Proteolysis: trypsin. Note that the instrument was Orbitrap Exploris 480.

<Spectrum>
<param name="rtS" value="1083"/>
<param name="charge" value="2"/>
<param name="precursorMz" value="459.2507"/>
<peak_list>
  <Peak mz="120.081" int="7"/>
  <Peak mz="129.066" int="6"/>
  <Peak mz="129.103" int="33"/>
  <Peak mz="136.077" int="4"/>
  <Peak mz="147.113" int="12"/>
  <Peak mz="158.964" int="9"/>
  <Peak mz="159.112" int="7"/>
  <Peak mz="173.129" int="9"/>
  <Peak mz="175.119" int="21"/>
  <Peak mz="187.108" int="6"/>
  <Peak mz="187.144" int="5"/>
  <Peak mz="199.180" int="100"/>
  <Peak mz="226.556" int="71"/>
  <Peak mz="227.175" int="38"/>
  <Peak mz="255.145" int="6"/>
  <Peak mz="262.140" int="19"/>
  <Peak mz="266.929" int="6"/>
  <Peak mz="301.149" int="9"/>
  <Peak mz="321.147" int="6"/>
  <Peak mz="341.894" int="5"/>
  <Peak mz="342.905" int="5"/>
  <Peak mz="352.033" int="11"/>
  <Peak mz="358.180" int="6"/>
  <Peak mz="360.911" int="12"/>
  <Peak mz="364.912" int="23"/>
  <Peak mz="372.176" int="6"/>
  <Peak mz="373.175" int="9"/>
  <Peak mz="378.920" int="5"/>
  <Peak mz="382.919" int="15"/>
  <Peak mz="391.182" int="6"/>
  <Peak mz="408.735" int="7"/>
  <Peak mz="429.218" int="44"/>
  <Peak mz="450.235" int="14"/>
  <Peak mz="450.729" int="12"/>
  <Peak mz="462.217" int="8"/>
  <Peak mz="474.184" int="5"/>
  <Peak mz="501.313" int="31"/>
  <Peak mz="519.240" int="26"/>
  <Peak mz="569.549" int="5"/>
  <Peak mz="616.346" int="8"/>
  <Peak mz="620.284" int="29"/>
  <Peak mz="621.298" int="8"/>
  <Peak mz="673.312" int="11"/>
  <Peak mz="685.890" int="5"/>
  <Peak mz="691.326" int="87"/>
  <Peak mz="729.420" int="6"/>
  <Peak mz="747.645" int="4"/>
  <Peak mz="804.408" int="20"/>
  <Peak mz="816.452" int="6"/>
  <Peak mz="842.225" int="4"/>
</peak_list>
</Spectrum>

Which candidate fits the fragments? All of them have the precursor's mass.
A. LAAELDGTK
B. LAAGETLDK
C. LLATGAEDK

Candidate C. How many b and y ions match? 2 for A, 3 for B and 9 for C.

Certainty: 99%
Peak labels: 129.066: internal GA | 129.103: y1-H2O | 147.113: y1 | 199.180: a2 | 227.175: b2 | 262.140: y2 | 301.149: internal ATGA | 373.175: y3-H2O | 391.182: y3 | 462.217: y4 | 519.240: y5 | 620.284: y6 | 673.312: y7-H2O | 691.326: y7 | 804.408: y8